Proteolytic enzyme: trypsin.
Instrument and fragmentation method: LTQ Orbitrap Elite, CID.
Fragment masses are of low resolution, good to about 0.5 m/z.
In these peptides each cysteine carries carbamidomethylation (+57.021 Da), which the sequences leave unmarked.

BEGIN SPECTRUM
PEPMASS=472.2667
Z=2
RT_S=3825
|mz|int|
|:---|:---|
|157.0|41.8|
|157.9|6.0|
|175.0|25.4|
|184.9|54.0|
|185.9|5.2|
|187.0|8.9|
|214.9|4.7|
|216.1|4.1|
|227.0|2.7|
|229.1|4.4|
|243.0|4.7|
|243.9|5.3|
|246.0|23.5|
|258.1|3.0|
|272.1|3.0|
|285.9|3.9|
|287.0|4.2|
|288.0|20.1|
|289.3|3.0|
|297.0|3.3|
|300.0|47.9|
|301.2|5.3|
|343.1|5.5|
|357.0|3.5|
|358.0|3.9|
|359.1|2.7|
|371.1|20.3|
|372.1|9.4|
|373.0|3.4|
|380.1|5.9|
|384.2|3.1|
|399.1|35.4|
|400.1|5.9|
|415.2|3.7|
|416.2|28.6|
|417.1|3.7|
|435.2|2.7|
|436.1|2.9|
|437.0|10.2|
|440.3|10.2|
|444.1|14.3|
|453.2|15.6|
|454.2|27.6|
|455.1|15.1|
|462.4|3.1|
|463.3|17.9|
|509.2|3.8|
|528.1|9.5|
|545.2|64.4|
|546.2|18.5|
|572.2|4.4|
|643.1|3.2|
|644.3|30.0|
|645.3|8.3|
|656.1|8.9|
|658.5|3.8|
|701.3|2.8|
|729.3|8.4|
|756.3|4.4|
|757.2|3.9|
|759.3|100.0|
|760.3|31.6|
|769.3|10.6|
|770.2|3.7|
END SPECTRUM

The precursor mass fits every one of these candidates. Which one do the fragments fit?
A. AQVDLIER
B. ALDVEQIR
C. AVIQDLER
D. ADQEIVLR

B, sequence ALDVEQIR. The b and y ion matches total 6 for A, 14 for B, 4 for C and 8 for D.

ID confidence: confident, 99%
What each peak is:
157.0 → a(2)
175.0 → y(1)
184.9 → b(2)
288.0 → y(2)
300.0 → b(3)
371.1 → a(4) or y(6)-18^2+
380.1 → y(6)^2+
399.1 → b(4)
400.1 → b(4) isotope
416.2 → y(3)
417.1 → y(3) isotope
463.3 → prec-18^2+
528.1 → b(5)
545.2 → y(4)
546.2 → y(4) isotope
644.3 → y(5)
645.3 → y(5) isotope
656.1 → b(6)
759.3 → y(6)
760.3 → y(6) isotope
769.3 → b(7)
770.2 → b(7) isotope